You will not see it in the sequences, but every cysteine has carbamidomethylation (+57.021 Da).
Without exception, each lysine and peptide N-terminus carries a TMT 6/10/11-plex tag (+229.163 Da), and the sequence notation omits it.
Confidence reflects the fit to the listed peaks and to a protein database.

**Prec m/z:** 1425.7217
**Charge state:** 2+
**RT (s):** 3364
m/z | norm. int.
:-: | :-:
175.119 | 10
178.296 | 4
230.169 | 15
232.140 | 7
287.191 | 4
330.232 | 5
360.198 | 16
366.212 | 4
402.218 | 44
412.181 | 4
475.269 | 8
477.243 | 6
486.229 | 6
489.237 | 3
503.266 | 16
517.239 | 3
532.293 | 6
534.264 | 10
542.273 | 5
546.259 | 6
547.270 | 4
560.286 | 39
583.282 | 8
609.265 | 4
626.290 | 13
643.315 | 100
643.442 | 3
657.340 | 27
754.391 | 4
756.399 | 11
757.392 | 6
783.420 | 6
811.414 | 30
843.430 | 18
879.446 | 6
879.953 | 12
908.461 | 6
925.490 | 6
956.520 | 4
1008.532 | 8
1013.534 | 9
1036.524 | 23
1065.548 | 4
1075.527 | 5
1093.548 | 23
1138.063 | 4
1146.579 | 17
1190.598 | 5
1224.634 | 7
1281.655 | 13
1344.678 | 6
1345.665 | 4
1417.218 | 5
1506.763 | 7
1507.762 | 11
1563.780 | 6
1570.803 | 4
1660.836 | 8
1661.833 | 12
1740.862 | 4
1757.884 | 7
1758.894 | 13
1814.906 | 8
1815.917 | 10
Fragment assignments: 175.119 y1, 230.169 intact tag, 232.140 y2, 287.191 b1, 360.198 y3, 402.218 b2, 412.181 internal-PGEQ, 475.269 a3, 477.243 internal-PPGPQ, 489.237 y4, 503.266 b3, 532.293 a4, 534.264 internal-PPGPQG, 542.273 b4-H2O, 546.259 y5, 560.286 b4, 626.290 y6-NH3, 643.315 y6, 657.340 b5, 754.391 b6, 756.399 y7, 783.420 a7, 811.414 b7, 843.430 y8, 879.446 y18^2, 908.461 b8, 956.520 y9, 1008.532 a9, 1013.534 y10, 1036.524 b9, 1065.548 a10, 1075.527 b10-H2O, 1093.548 b10, 1190.598 b11, 1224.634 y12, 1281.655 y13, 1344.678 b13, 1417.218 p-NH3^2, 1506.763 y15, 1507.762 y15+i, 1563.780 y16, 1660.836 y17, 1661.833 y17+i, 1740.862 y18-NH3, 1757.884 y18, 1758.894 y18+i, 1814.906 y19, 1815.917 y19+i
Match: GDTGPPGPQGPPGPQGPNGLSIPGEQGR
Estimated confidence: 99%
Calculated mass: 2849.4259 Da
Bonds covered: 25 of 27
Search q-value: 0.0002
From protein: Collagen alpha-1(XII) chain (Col12a1, Q60847)
Location: 2782-2809
Protein's organism: Mus musculus
Observed mass: 2849.429 Da
Stretches of unproven order: P14-Q15, P17-N18

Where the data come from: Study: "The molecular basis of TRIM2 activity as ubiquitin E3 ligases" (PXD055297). The study covers Homo sapiens and Mus musculus. The sample: method: TMT isobaric labelling, high pH reversed-phase fractionation, nanoLC-MS/MS DDA; fraction: fraction 7. Cleavage enzyme: trypsin. The experiment used HCD for fragmentation.